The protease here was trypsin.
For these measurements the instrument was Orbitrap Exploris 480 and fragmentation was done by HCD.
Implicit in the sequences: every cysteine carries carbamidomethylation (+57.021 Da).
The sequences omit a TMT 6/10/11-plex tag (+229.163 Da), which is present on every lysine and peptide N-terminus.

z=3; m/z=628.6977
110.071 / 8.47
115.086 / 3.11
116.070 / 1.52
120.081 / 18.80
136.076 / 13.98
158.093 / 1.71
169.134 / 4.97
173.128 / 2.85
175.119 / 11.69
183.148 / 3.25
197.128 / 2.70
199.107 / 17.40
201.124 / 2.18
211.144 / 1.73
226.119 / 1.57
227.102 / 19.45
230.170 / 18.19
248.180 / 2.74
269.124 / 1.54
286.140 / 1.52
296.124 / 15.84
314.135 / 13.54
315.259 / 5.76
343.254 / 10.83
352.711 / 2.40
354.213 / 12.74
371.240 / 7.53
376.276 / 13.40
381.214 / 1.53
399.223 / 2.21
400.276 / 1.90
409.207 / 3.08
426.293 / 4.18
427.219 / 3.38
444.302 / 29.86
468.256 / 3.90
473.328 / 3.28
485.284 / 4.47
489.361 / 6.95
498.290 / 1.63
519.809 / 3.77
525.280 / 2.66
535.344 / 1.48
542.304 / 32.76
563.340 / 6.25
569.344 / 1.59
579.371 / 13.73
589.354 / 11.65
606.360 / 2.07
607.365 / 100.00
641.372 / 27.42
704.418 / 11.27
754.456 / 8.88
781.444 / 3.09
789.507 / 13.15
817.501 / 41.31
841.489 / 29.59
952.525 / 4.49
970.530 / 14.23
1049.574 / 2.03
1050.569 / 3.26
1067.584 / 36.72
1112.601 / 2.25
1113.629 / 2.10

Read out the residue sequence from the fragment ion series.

The neutral mass of the precursor (m/z 628.6977, 3+) is 1883.071 Da.

Beginning at water plus a proton (19.018), read the y ions from the C-terminus:
y1 175.119: +156.101 = R
y3 371.240: +196.121 = a gap that could be P + V
y4 485.284: +114.044 = N
y5 542.304: +57.020 = G
y6 641.372: +99.068 = V
y7 754.456: +113.084 = L/I
y8 841.489: +87.033 = S
y9 970.530: +129.041 = E
y10 1067.584: +97.054 = P
MH+ exceeds the last y ion by 816.49, corresponding to an open gap

Reading from the N-terminal end, the b series starts at a proton (1.007):
b1 343.254: +342.247 = L/I with the terminal +229.16
b2 444.302: +101.048 = T
b3 607.365: +163.063 = Y
b4 704.418: +97.053 = P
b5 817.501: +113.083 = L/I

Reading, N- to C-terminus: LTYPLPESLVGN[196.121 Da]R (unresolved stretches are given as masses). Mass does not tell L from I, so L stands for either.

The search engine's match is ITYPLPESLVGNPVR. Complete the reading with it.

Gap 196.121 -> PV (196.121)
Calculated mass 1883.072 Da; observed 1883.071 Da.

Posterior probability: 99%
Annotated peaks:
ion	m/z
b(3)	607.365
b(5)	817.501
y(10)	1067.584
y(5)	542.304
b(2)	444.302
y(8)	841.489
y(6)	641.372
int PE	227.102
intact tag	230.170
int PE-CO	199.107
int PES-H2O	296.124
y(9)	970.530
immonium Y	136.076
a(3)	579.371
int PES	314.135
a(5)	789.507
y(3)-NH3	354.213
y(1)	175.119
b(3)-H2O	589.354
b(4)	704.418
b(1)	343.254
y(7)	754.456
y(3)	371.240
a(1)	315.259
int PV-CO	169.134
y(9)-H2O	952.525
y(4)	485.284
b(2)-H2O	426.293
y(4)-NH3	468.256
int LPES	427.219
int PL-CO	183.148
int SL-CO	173.128
int PV	197.128
y(5)-NH3	525.280
int SL	201.124
y(10)-H2O	1049.574
int PL	211.144
y(1)-NH3	158.093
int GNP	269.124